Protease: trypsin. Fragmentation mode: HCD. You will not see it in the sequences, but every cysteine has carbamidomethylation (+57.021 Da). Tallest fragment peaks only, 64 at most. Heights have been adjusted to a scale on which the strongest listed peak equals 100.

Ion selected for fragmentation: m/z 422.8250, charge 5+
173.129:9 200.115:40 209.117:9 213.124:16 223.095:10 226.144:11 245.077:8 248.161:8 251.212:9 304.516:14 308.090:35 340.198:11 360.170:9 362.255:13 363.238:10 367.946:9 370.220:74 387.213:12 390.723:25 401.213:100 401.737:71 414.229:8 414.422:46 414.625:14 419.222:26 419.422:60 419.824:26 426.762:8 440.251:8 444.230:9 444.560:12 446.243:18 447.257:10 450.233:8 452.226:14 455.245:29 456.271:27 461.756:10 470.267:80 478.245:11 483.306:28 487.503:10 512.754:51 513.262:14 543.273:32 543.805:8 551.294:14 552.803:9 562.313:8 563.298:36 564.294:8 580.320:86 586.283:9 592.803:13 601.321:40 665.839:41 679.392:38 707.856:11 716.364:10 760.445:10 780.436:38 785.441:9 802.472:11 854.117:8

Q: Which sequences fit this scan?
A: (carb)-RIGLYRHFDETVNRYK
P(correct): 0.99
Other candidates: n/a

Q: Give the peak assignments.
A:
580.320 → y4
679.392 → y5
340.198 → y5++
780.436 → y6
390.723 → y6++
455.245 → y7++
512.754 → y8++
543.273 → y12+++
200.115 → b1
370.220 → b3
483.306 → b4
802.472 → b6
401.737 → b6++
470.267 → b7++
543.805 → b8++
601.321 → b9++
401.213 → b9+++
665.839 → b10++
444.230 → b10+++
716.364 → b11++
562.313 → y4-H2O
563.298 → y4-NH3
446.243 → y7-H2O++
785.441 → b6-NH3
461.756 → b7-NH3++
592.803 → b9-NH3++
707.856 → b11-NH3++
419.222 → p-H2O^5
419.422 → p-NH3^5
245.077 → DE internal

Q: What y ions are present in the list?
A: y4, y5, y6, y7, y8 and y12.